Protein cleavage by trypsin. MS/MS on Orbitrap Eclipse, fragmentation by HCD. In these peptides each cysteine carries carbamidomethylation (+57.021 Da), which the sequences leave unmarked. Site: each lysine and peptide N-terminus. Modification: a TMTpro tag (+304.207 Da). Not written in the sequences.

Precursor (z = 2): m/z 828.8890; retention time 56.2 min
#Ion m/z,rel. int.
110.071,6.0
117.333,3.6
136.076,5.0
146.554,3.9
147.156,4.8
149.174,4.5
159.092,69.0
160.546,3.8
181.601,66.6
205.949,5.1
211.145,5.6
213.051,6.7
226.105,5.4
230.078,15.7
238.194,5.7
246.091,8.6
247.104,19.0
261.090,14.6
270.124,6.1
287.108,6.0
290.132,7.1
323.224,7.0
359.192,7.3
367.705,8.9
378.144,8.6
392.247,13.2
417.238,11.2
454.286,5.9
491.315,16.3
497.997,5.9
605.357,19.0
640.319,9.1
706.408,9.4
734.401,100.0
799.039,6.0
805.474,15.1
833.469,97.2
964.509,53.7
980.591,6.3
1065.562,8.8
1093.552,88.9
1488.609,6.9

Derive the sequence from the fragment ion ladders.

Precursor m/z = 828.8890, charge = 2+, neutral mass = 1655.763 Da.

For the b series, read from the N-terminus and start from a proton (1.007):
b1 392.247: +391.240 = S with the terminal +304.21
b2 491.315: +99.068 = V
b3 605.357: +114.042 = N
b4 734.401: +129.044 = E
b5 833.469: +99.068 = V
b6 964.509: +131.040 = M
b7 1093.552: +129.043 = E
From the last b ion up to MH+ less water: 545.21 = a gap that this step does not resolve

So far the sequence reads SVNEVME[545.21], with masses in place of the unread parts.

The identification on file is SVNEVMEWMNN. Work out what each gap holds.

WMNN weighs 545.206, for the gap of 545.21.
Whole peptide: calculated 1655.761 Da, measured 1655.763.

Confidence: very strong, 99%
Ion assignments: 247.104: y2+ | 378.144: y3+ | 392.247: b1+ | 491.315: b2+ | 605.357: b3+ | 734.401: b4+ | 833.469: b5+ | 964.509: b6+ | 1093.552: b7+ | 230.078: y2-NH3+ | 706.408: a4+ | 805.474: a5+ | 1065.562: a7+ | 246.091: int MN | 261.090: int ME | 159.092: imm. W